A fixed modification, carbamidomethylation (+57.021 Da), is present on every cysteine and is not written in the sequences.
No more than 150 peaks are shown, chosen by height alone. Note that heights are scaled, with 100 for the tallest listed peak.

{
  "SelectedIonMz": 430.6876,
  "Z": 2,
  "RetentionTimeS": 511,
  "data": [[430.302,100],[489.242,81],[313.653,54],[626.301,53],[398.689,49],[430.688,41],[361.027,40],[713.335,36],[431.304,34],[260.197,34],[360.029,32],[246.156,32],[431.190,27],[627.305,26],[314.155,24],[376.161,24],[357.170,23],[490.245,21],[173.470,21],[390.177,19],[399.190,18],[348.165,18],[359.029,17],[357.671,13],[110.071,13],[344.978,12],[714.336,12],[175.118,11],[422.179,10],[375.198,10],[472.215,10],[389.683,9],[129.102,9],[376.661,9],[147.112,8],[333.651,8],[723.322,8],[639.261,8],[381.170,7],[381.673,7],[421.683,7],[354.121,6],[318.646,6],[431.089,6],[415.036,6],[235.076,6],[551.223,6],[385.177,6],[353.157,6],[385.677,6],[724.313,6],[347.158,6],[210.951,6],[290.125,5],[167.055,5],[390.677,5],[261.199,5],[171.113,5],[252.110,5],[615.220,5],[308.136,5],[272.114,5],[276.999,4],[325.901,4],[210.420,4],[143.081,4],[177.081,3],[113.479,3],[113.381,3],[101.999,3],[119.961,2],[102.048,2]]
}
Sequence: M[Oxidation]SHNEAR
Match probability: 0.99
PTMs: oxidation on M1; Chemical formula: C32H53N13O13S; Theoretical neutral mass: 859.3607 Da; Precursor mass error: -0.0 ppm; Share of listed intensity explained: 54%; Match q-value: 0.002
Peak assignments:
ion	m/z
y4	489.242
y5^2+	313.653
y5	626.301
precursor-CH4SO^2+	398.689
precursor^2+	430.688
y6	713.335
y2	246.156
precursor^2+ isotope	431.190
y5 isotope	627.305
y5^2+ isotope	314.155
y6^2+	357.170
y4 isotope	490.245
precursor-CH4SO^2+ isotope	399.190
y6-H2O^2+	348.165
y6^2+ isotope	357.671
imm H	110.071
y6 isotope	714.336
y1	175.118
b4-CH4SO	422.179
y3	375.198
y4-NH3	472.215
precursor-H2O^2+	421.683
b3-H2O	354.121
b2	235.076
b5-CH4SO	551.223
internal HN	252.110
b5	615.220
b3-CH4SO	308.136

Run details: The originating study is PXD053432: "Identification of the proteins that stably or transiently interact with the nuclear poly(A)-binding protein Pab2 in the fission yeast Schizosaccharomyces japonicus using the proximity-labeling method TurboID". Source species: Schizosaccharomyces japonicus. Recorded for this sample: material: vegetative cells; genotype: parental strain (untagged); treatment: no bait (parental control); extract: streptavidin enrichment of biotinylated proteins. The sample was digested using trypsin. Instrument: Orbitrap Fusion; fragmentation: HCD.